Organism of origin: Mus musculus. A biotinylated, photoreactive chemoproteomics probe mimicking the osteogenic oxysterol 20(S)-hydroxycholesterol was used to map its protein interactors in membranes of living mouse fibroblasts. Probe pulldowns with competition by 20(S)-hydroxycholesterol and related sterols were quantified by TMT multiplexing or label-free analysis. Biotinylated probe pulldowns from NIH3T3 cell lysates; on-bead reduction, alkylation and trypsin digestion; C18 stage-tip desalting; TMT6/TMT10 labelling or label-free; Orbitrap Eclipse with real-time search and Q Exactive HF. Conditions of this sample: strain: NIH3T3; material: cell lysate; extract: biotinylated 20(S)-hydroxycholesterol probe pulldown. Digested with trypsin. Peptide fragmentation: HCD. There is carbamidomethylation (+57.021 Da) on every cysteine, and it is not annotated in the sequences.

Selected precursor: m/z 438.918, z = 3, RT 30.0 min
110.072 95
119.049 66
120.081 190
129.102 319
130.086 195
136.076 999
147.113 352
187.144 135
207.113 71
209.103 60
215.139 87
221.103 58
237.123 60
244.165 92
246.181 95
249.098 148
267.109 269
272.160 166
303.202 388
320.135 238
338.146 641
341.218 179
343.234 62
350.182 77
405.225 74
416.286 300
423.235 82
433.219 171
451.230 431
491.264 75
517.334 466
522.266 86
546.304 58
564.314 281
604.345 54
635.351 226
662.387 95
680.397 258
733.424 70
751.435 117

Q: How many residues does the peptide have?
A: 12 residues in total.

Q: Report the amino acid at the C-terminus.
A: K = lysine.

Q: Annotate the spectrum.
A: 147.113 y1 +K; 246.181 y2 +V; 303.202 y3 +G; 416.286 y4 +L; 517.334 y5 +T; 680.397 y6 +Y; 751.435 y7 +A; 267.109 b2 +EH; 338.146 b3 +A; 451.230 b4 +L; 564.314 b5 +L; 635.351 b6 +A; 129.102 y1-H2O; 130.086 y1-NH3; 662.387 y6-H2O; 733.424 y7-H2O; 249.098 b2-H2O; 320.135 b3-H2O; 433.219 b4-H2O; 546.304 b5-H2O; 423.235 a4; 187.144 internal TL-CO; 209.103 internal HA; 215.139 internal TL; 272.160 internal TLG; 110.072 imm H; 136.076 imm Y

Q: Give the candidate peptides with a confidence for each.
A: EHALLAYTLGVK
Confidence in the match: secure

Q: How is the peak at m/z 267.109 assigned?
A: Identity of m/z 267.109: b2 - the first 2 residues (EH), charge 1+.